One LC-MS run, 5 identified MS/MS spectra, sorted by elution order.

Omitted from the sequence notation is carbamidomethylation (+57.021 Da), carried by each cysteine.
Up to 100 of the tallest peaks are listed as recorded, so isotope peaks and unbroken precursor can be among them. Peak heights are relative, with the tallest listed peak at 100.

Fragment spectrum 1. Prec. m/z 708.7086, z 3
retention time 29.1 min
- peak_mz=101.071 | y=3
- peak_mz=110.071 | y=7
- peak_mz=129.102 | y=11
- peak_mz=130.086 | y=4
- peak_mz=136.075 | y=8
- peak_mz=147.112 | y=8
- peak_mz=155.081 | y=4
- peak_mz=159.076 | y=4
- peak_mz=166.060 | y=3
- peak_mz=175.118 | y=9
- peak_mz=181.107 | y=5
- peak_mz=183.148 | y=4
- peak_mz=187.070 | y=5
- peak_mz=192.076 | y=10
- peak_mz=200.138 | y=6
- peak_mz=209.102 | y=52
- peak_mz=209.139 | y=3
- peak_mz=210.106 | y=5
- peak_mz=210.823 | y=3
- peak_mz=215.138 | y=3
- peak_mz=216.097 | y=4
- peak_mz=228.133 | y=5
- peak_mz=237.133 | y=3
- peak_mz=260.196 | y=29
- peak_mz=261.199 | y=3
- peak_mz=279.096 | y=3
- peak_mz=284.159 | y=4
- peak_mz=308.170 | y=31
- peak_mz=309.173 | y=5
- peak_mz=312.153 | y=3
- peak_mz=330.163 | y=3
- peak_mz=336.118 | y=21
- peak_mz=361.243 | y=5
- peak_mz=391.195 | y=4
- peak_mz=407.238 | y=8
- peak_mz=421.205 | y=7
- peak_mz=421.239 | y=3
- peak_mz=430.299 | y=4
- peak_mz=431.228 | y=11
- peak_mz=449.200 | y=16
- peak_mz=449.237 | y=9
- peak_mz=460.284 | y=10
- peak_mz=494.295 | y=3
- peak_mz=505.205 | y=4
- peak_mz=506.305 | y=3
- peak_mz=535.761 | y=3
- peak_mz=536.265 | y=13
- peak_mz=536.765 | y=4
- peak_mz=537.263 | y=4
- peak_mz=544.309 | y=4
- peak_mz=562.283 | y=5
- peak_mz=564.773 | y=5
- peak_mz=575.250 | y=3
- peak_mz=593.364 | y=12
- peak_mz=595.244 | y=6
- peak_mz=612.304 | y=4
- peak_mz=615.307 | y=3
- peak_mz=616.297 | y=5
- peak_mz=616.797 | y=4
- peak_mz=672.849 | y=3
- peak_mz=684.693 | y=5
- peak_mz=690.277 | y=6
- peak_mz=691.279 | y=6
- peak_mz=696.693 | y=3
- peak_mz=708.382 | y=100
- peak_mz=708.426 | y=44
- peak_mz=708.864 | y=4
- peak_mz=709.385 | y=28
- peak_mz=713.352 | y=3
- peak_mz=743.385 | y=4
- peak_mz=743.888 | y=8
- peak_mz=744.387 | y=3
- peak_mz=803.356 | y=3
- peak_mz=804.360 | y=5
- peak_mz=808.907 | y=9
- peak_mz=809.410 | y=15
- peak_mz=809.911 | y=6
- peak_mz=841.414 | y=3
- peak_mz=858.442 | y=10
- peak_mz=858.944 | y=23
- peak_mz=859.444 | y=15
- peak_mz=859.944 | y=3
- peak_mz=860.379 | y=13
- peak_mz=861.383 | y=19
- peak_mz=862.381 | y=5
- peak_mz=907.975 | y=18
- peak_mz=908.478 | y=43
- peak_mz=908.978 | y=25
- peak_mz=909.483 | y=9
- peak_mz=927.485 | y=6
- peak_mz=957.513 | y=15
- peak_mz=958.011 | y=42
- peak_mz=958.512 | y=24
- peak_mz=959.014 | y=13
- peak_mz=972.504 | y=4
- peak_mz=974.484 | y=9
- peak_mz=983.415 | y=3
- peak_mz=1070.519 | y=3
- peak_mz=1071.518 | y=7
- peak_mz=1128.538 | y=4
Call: AHVVVMAATNRPNSVDTALR as its M+2 isotope
Estimated confidence: probable
Peaks accounted for:
- y1 +R, 175.118
- y4 +TAL, 460.284
- y9, 972.504
- y14^2, 743.385
- y15^2 +M, 808.907
- y16^2 +V, 858.442
- y17^2 +V, 907.975
- y18^2 +V, 957.513
- b2 +AH, 209.102
- b3 +V, 308.170
- b4 +V, 407.238
- b5 +V, 506.305
- a2, 181.107
- imm. H, 110.071
- b2 iso1, 210.106
- b3 iso1, 309.173
- y14^2 iso1, 743.888
- y14^2 iso2, 744.387
- y15^2 iso1, 809.410
- y15^2 iso2, 809.911
- y16^2 iso1, 858.944
- y16^2 iso2, 859.444
- y16^2 iso3, 859.944
- y17^2 iso1, 908.478
- y17^2 iso2, 908.978
- y17^2 iso3, 909.483
- y18^2 iso1, 958.011
- y18^2 iso2, 958.512
- y18^2 iso3, 959.014

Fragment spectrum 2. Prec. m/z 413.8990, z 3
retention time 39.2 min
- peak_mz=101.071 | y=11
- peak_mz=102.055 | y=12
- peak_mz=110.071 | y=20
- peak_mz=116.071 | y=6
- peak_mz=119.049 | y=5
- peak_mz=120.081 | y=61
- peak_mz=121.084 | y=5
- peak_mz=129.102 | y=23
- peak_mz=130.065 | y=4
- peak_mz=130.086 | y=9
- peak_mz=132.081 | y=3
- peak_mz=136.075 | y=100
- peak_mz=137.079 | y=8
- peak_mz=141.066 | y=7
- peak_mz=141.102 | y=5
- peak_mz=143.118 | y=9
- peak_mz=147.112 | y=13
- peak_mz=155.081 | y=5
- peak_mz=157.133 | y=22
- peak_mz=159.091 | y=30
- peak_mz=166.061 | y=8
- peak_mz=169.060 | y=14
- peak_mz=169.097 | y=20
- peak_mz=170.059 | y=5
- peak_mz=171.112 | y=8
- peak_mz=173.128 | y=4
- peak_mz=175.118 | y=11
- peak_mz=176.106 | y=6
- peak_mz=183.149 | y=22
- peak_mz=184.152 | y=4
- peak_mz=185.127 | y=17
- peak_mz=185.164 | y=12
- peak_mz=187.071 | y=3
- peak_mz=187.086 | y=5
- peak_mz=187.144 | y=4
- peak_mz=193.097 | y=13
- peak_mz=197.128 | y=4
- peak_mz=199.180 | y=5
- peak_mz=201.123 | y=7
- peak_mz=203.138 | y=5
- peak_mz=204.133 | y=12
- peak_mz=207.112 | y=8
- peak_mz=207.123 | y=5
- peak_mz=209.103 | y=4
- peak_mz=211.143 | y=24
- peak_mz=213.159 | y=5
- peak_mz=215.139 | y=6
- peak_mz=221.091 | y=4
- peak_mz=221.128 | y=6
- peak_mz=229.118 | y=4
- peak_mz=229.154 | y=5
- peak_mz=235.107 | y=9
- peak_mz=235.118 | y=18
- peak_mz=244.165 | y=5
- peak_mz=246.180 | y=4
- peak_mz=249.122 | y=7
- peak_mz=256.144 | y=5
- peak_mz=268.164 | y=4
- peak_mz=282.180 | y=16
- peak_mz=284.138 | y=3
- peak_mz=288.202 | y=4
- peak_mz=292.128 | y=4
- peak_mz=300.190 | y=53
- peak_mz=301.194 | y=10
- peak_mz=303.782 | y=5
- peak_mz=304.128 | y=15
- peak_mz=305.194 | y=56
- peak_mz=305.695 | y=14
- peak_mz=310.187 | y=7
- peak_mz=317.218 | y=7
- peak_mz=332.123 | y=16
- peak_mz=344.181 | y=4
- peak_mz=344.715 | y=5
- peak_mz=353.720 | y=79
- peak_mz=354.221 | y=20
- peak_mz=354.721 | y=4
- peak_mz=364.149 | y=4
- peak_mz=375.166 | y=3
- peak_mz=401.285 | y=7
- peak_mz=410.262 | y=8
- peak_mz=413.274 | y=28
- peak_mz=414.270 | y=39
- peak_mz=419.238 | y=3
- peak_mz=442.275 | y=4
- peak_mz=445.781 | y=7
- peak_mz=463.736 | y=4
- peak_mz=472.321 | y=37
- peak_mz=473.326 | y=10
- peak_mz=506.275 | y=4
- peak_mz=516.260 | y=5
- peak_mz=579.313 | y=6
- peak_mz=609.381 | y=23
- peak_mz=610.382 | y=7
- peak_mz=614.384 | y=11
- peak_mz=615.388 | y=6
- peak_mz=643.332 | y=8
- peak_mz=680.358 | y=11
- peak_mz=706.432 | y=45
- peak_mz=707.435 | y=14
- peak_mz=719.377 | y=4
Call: EGYALPHAILR
Estimated confidence: confident
Peaks accounted for:
- y1 +R, 175.118
- y2 +L, 288.202
- y3 +I, 401.285
- y4 +A, 472.321
- y5 +H, 609.381
- y5^2, 305.194
- y6 +P, 706.432
- y6^2, 353.720
- y7^2 +L, 410.262
- y8^2 +A, 445.781
- b2 +EG, 187.071
- b2-18, 169.060
- b3-18, 332.123
- a1, 102.055
- internal ALP, 282.180
- internal GYA, 292.128
- internal ALPH, 419.238
- imm. H, 110.071
- imm. Y, 136.075
- imm. Y iso1, 137.079
- y5^2 iso1, 305.695
- y6^2 iso1, 354.221
- y6^2 iso2, 354.721
- y4 iso1, 473.326
- y5 iso1, 610.382
- y6 iso1, 707.435

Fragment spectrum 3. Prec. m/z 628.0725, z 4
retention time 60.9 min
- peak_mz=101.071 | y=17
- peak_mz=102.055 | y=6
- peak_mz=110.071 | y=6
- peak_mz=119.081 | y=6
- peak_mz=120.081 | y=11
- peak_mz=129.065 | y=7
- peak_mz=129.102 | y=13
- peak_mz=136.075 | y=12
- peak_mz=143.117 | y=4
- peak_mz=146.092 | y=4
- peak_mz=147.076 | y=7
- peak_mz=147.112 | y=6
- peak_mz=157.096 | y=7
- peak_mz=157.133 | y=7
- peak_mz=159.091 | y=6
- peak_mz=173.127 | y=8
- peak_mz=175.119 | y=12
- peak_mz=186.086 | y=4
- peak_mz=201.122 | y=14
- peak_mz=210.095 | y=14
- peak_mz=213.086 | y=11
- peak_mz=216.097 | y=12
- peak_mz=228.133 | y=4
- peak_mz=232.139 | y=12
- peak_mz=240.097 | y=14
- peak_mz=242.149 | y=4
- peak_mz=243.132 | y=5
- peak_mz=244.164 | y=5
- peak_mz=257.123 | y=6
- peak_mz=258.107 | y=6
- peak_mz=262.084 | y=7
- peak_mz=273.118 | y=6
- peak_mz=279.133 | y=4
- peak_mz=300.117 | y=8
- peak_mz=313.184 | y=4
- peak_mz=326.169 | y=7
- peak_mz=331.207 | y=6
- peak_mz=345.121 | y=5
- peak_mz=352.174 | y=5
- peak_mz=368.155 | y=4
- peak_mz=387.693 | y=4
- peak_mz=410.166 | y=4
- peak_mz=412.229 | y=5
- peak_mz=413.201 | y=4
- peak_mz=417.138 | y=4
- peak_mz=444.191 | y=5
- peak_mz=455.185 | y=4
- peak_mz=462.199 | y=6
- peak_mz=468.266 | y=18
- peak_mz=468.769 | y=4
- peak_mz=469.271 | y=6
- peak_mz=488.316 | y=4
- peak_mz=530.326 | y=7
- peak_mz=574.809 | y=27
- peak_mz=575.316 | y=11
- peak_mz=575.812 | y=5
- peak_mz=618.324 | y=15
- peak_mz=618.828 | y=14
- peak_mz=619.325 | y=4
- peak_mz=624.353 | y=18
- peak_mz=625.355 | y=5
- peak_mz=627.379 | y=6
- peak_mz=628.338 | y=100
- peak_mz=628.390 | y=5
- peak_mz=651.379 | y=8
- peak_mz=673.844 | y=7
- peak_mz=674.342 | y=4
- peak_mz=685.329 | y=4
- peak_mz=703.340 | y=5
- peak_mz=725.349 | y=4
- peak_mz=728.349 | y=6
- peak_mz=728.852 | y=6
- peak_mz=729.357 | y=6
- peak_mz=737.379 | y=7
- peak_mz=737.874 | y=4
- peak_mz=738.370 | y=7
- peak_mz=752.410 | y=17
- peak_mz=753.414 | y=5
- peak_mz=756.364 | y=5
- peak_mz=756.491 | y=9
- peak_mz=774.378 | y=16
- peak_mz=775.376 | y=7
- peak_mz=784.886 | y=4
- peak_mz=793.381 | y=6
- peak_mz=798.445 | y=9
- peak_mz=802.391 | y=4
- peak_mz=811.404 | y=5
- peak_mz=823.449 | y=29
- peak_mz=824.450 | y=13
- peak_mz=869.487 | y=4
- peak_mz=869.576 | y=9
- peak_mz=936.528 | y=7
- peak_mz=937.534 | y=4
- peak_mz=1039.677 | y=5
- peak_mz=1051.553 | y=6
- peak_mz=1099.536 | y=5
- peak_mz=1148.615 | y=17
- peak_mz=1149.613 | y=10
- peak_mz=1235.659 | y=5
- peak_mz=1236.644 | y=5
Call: TCTVLQAIEQQSPDIAQGVHVGR as its M+2 isotope
Estimated confidence: probable
Peaks accounted for:
- y1 +R, 175.119
- y2 +G, 232.139
- y3 +V, 331.207
- y4 +H, 468.266
- y6 +GV, 624.353
- y7 +Q, 752.410
- y8 +A, 823.449
- y8^2, 412.229
- y9 +I, 936.528
- y10 +D, 1051.553
- y11 +P, 1148.615
- y11^2, 574.809
- y12^2 +S, 618.324
- b2 +TC, 262.084
- b4 +TV, 462.199
- b6 +LQ, 703.340
- b7 +A, 774.378
- y13-17^2, 673.844
- y14-18^2, 737.379
- y15-17^2, 802.391
- b3-18, 345.121
- b4-18, 444.191
- b6-18, 685.329
- b7-18, 756.364
- internal AQG, 257.123
- internal SPD, 300.117
- internal LQA, 313.184
- internal PDI, 326.169
- internal SPDI, 413.201
- imm. Q, 101.071
- imm. E, 102.055
- imm. H, 110.071
- y4 iso1, 469.271
- y11^2 iso1, 575.316
- y11^2 iso2, 575.812
- y12^2 iso1, 618.828
- y12^2 iso2, 619.325
- y6 iso1, 625.355
- y13-17^2 iso1, 674.342
- y14-18^2 iso1, 737.874
- y14-18^2 iso2, 738.370
- y7 iso1, 753.414
- b7 iso1, 775.376
- y8 iso1, 824.450
- y9 iso1, 937.534
- y11 iso1, 1149.613

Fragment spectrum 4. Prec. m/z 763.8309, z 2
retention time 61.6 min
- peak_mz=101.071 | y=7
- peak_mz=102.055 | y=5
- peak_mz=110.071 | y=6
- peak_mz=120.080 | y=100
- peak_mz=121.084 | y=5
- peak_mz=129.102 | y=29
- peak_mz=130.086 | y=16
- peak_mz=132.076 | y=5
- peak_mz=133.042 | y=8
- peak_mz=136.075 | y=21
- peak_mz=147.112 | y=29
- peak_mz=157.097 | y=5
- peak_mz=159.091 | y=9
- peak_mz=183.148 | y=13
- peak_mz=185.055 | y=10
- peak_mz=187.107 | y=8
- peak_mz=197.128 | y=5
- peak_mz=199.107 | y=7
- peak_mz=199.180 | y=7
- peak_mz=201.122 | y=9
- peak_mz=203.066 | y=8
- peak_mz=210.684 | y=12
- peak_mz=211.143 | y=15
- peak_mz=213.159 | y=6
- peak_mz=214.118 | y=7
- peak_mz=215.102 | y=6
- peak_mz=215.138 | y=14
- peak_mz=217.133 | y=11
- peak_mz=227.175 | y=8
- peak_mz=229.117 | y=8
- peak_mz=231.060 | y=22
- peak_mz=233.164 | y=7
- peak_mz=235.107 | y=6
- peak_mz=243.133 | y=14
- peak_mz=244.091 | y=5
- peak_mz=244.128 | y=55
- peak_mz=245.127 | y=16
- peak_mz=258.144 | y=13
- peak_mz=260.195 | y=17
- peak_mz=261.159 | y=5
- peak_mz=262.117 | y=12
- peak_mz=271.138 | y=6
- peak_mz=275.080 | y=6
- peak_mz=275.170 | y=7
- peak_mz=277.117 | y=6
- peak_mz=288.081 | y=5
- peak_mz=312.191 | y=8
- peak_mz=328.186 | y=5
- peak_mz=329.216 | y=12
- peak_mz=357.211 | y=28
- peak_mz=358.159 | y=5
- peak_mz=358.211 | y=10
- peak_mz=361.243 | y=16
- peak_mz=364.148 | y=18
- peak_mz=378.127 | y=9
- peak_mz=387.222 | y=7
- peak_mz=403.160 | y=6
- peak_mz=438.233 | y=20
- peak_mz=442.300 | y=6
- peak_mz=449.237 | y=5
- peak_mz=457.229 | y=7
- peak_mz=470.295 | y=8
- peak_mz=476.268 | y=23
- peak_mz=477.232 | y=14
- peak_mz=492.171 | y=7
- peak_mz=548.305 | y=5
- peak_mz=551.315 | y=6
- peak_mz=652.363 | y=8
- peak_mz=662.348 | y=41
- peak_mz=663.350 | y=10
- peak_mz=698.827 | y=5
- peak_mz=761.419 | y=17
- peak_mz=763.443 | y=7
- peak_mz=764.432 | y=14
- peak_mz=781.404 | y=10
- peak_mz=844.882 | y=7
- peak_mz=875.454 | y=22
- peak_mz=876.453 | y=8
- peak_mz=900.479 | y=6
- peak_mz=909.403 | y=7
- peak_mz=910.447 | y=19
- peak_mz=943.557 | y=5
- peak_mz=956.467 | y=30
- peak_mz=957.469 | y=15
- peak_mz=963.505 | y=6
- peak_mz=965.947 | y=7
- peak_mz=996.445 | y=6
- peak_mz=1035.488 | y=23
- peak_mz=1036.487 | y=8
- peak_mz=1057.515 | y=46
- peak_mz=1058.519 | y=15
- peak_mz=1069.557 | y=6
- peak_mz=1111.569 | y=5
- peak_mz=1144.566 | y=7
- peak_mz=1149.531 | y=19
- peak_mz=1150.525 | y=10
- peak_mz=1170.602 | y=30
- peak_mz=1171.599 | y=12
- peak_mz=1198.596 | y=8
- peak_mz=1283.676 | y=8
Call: DDFNCNVWDTLK
Estimated confidence: confident
Peaks accounted for:
- y1 +K, 147.112
- y2 +L, 260.195
- y3 +T, 361.243
- y4 +D, 476.268
- y5 +W, 662.348
- y6 +V, 761.419
- y7 +N, 875.454
- y7^2, 438.233
- y8 +C, 1035.488
- y9 +N, 1149.531
- b2 +DD, 231.060
- b3 +F, 378.127
- b4 +N, 492.171
- y1-18, 129.102
- y1-17, 130.086
- a2, 203.066
- internal WDT, 403.160
- imm. F, 120.080
- imm. C(cam), 133.042
- imm. W, 159.091
- imm. F iso1, 121.084
- y5 iso1, 663.350
- y7 iso1, 876.453
- y8 iso1, 1036.487
- y9 iso1, 1150.525

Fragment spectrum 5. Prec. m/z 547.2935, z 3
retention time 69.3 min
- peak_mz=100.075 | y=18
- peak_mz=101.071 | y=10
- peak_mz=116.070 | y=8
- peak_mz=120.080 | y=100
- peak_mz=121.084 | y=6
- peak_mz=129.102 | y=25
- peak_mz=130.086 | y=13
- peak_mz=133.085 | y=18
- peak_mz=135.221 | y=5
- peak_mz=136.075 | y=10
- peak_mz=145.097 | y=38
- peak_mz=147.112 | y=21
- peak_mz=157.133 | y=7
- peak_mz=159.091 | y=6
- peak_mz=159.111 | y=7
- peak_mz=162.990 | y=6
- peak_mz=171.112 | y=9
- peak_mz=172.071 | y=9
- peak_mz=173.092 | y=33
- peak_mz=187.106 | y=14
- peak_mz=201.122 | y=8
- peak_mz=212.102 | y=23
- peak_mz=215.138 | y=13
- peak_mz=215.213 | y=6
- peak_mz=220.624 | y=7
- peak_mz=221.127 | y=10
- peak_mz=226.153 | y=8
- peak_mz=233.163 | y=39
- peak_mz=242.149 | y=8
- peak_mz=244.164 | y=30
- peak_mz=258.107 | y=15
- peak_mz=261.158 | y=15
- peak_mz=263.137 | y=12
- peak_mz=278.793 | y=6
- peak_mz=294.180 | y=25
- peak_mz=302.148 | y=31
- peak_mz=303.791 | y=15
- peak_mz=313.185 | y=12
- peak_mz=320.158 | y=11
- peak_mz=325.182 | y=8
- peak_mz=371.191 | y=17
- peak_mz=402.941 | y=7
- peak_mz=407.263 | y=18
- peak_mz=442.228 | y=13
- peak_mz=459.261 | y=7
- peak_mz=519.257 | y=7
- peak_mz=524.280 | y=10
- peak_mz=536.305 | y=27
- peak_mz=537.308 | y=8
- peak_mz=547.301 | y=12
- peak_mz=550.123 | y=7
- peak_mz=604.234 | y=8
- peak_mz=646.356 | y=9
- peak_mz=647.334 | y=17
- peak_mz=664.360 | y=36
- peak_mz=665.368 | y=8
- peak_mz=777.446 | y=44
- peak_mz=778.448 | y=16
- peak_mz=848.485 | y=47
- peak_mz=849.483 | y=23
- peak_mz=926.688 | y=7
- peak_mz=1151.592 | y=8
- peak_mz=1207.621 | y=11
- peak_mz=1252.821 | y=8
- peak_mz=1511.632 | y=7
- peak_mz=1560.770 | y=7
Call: ATFIGNSTAIQELFK
Estimated confidence: confident
Peaks accounted for:
- y1 +K, 147.112
- y2 +F, 294.180
- y3 +L, 407.263
- y4 +E, 536.305
- y5 +Q, 664.360
- y6 +I, 777.446
- y7 +A, 848.485
- y11, 1207.621
- b2 +AT, 173.092
- b3 +F, 320.158
- y1-18, 129.102
- y1-17, 130.086
- y5-18, 646.356
- y5-17, 647.334
- b3-18, 302.148
- a2, 145.097
- internal IG, 171.112
- internal GN, 172.071
- internal FI-28, 233.163
- internal IQ, 242.149
- internal QE, 258.107
- internal FI, 261.158
- internal AIQ, 313.185
- internal IQE, 371.191
- internal AIQE, 442.228
- imm. Q, 101.071
- imm. F, 120.080
- imm. F iso1, 121.084
- y4 iso1, 537.308
- y5 iso1, 665.368
- y6 iso1, 778.448
- y7 iso1, 849.483

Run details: Organism of origin: Actinia fragacea. Proteins were proteolysed with trypsin. MS instrument: Q Exactive HF | fragmentation: HCD.